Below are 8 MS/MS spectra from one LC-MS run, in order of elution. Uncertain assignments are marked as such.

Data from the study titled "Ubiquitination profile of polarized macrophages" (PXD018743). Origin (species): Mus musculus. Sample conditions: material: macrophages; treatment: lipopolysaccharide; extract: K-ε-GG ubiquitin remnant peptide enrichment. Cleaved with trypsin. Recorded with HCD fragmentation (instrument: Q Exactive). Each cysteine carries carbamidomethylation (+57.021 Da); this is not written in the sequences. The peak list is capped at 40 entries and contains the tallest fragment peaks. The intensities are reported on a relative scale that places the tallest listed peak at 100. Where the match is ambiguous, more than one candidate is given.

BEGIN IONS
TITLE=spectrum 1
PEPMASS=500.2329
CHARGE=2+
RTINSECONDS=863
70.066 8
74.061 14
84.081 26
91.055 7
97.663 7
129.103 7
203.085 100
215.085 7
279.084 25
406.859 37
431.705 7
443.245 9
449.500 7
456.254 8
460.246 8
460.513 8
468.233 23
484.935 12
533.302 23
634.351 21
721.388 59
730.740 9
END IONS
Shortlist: {"MM(+15.99)STGSK(+114.04)K": "low, 45%", "M(+15.99)MSTGSK(+114.04)K": "low, 40%"}
The site of the modification is ambiguous.
Species: Mus musculus | Measured neutral mass: 998.451 Da
Annotated peaks (first sequence): 533.302 [y4] | 634.351 [y5 +T] | 721.388 [y6 +S] | 279.084 [b2 +MM(+15.99)] | 129.103 [y1-H2O] | 215.085 [b2-CH4SO] | 468.233 [precursor-CH4SO++] | 74.061 [immonium T] | 84.081 [immonium K-NH3]

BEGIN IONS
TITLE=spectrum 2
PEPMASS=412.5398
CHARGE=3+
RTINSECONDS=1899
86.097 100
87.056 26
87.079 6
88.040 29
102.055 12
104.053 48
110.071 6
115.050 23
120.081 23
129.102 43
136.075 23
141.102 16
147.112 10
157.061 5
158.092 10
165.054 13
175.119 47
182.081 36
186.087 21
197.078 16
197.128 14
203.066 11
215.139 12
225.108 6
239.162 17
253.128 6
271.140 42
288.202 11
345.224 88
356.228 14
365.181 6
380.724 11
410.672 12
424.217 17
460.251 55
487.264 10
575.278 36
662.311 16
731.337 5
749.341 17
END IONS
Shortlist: {"LK(+114.04)MSSDDGIR": "very high, 99%"}
Bond coverage: 8 of 9 | Species: Mus musculus | Measured neutral mass: 1234.598 Da | Stretches of unproven order: L1-K2
Annotated peaks: 175.119 [y1 +R] | 288.202 [y2 +I] | 345.224 [y3 +G] | 460.251 [y4 +D] | 575.278 [y5 +D] | 662.311 [y6 +S] | 749.341 [y7 +S] | 356.228 [b2 +LK(+114.04)] | 487.264 [b3 +M] | 158.092 [y1-NH3] | 731.337 [y7-H2O] | 203.066 [int. SD] | 86.097 [immonium L/I] | 88.040 [immonium D] | 104.053 [immonium M]

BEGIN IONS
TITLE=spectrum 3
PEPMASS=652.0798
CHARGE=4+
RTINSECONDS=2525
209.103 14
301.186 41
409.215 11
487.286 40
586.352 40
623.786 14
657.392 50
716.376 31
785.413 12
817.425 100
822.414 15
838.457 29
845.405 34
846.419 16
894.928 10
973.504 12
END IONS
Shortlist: {"AHAHSLVGK(+114.04)QCSELGVCAVSVGPK": "high, 90%"}
Bond coverage: 9 of 23 | Species: Mus musculus | Measured neutral mass: 2604.290 Da | Stretches of unproven order: A1-H2, A3-V7, G8-L14, S20-V21, G22-K24
Annotated peaks: 301.186 [y3 +GPK] | 487.286 [y5 +SV] | 586.352 [y6 +V] | 657.392 [y7 +A] | 817.425 [y8 +C] | 409.215 [y8++] | 973.504 [y10 +GV] | 209.103 [b2 +AH] | 716.376 [b7] | 845.405 [b15++] | 894.928 [b16++ +V]

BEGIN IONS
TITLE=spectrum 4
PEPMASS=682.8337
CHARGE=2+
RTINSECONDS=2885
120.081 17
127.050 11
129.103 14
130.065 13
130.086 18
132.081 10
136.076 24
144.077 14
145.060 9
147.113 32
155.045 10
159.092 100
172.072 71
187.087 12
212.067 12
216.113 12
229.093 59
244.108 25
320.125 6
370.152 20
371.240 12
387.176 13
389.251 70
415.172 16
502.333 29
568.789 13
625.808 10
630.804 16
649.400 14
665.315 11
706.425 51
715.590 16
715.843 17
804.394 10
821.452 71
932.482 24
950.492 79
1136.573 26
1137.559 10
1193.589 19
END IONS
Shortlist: {"NGGWEDGFIK(+114.04)K": "very high, 98%"}
Bond coverage: 10 of 10 | Measured neutral mass: 1363.653 Da | Stretches of unproven order: none
Annotated peaks: 147.113 [y1 +K] | 389.251 [y2 +K(+114.04)] | 502.333 [y3 +I] | 649.400 [y4 +F] | 706.425 [y5 +G] | 821.452 [y6 +D] | 950.492 [y7 +E] | 1136.573 [y8 +W] | 568.789 [y8++] | 1193.589 [y9 +G] | 625.808 [y10++ +G] | 172.072 [b2 +NG] | 229.093 [b3 +G] | 415.172 [b4 +W] | 129.103 [y1-H2O] | 130.086 [y1-NH3] | 371.240 [y2-H2O] | 932.482 [y7-H2O] | 155.045 [b2-NH3] | 212.067 [b3-NH3] | 144.077 [a2] | 387.176 [a4] | 216.113 [int. GW-CO] | 244.108 [int. GW] | 320.125 [int. DGF] | 120.081 [immonium F] | 159.092 [immonium W]

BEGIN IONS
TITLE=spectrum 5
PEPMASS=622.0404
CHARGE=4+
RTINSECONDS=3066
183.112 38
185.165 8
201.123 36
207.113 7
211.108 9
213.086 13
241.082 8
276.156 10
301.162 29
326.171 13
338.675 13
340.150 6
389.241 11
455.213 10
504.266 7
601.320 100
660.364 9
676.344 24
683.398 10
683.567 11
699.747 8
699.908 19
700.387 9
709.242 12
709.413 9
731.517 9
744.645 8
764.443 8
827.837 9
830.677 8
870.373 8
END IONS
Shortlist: {"EVEEDCSSK(+114.04)HIDEIVPDIEK": "high, 90%"}
Bond coverage: 5 of 19 | Species: Mus musculus | Measured neutral mass: 2484.132 Da | Stretches of unproven order: E1-I14, E19-K20
Annotated peaks: 276.156 [y2 +EK] | 389.241 [y3 +I] | 504.266 [y4 +D] | 601.320 [y5 +P] | 301.162 [y5++] | 700.387 [y6 +V] | 211.108 [b2-H2O] | 340.150 [b3-H2O] | 827.837 [b13-H2O++] | 201.123 [a2] | 213.086 [int. PD] | 326.171 [int. PDI] | 455.213 [int. PDIE]

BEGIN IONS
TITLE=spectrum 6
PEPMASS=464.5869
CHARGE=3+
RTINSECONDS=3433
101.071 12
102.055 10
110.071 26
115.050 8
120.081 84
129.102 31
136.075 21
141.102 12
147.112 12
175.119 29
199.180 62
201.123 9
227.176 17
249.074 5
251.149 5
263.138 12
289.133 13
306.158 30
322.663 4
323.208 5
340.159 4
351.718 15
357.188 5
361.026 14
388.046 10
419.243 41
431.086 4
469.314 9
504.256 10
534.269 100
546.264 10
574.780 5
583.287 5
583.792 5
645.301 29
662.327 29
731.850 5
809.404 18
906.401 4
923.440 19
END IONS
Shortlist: {"LLK(+114.04)NFQDIMR": "very high, 99%"}
Bond coverage: 8 of 9 | Species: Mus musculus | Measured neutral mass: 1390.739 Da | Stretches of unproven order: none
Annotated peaks: 175.119 [y1 +R] | 306.158 [y2 +M] | 419.243 [y3 +I] | 534.269 [y4 +D] | 662.327 [y5 +Q] | 809.404 [y6 +F] | 923.440 [y7 +N] | 583.287 [y8++ +K(+114.04)] | 227.176 [b2 +LL] | 469.314 [b3 +K(+114.04)] | 289.133 [y2-NH3] | 645.301 [y5-NH3] | 322.663 [y5-H2O++] | 574.780 [y8-NH3++] | 199.180 [a2] | 357.188 [int. K(+114.04)N] | 504.256 [int. K(+114.04)NF] | 101.071 [immonium Q] | 120.081 [immonium F] | 583.792 [y8++ 13C]

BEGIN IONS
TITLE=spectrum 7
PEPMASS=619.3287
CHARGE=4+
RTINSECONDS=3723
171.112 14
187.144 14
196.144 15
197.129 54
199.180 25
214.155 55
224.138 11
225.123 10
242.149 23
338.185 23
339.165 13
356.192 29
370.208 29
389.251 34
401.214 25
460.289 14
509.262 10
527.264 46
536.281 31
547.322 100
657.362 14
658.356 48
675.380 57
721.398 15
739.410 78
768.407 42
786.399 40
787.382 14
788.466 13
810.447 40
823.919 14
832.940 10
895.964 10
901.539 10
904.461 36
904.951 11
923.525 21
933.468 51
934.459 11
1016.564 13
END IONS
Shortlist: {"QINPTLGSQEDFKDLLQSAK(+114.04)K": "very high, 99%"}
Bond coverage: 11 of 20 | Species: Mus musculus | Measured neutral mass: 2473.286 Da | Stretches of unproven order: Q1-I2, P4-L6, G7-Q9, E10-K13, K20-K21
Annotated peaks: 389.251 [y2 +K(+114.04)K] | 460.289 [y3 +A] | 547.322 [y4 +S] | 675.380 [y5 +Q] | 788.466 [y6 +L] | 901.539 [y7 +L] | 1016.564 [y8 +D] | 768.407 [y12++] | 904.461 [y15++ +GSQ] | 242.149 [b2 +QI] | 356.192 [b3 +N] | 787.382 [b14++] | 657.362 [y5-H2O] | 658.356 [y5-NH3] | 823.919 [y13-NH3++] | 895.964 [y15-NH3++] | 224.138 [b2-H2O] | 225.123 [b2-NH3] | 338.185 [b3-H2O] | 339.165 [b3-NH3] | 536.281 [b5-H2O] | 214.155 [a2] | 171.112 [int. LG] | 401.214 [int. SAK(+114.04)]
Likely interfering peptide: IHVCLYFIAPTGHSLK (3+), giving 739.410 [y7] | 786.399 [b6] | 810.447 [y8] | 933.468 [b7]

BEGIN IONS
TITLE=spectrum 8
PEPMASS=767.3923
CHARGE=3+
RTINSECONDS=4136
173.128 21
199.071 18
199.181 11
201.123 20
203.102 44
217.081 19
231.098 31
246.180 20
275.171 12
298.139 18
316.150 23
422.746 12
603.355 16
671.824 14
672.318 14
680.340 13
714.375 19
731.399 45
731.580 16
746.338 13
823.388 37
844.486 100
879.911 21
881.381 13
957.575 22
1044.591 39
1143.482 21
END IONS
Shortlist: {"EDIKDYYTDLSILQK(+114.04)DVK": "high, 90%"}
Bond coverage: 7 of 17 | Species: Mus musculus | Measured neutral mass: 2299.155 Da | Stretches of unproven order: E1-D9, K15-D16, V17-K18
Annotated peaks: 246.180 [y2 +VK] | 603.355 [y4 +K(+114.04)D] | 731.399 [y5 +Q] | 844.486 [y6 +L] | 422.746 [y6++] | 957.575 [y7 +I] | 1044.591 [y8 +S] | 1143.482 [b9] | 714.375 [y5-NH3] | 746.338 [b6-H2O] | 217.081 [a2] | 173.128 [int. LS-CO] | 201.123 [int. LS] | 298.139 [int. DLS-H2O] | 316.150 [int. DLS]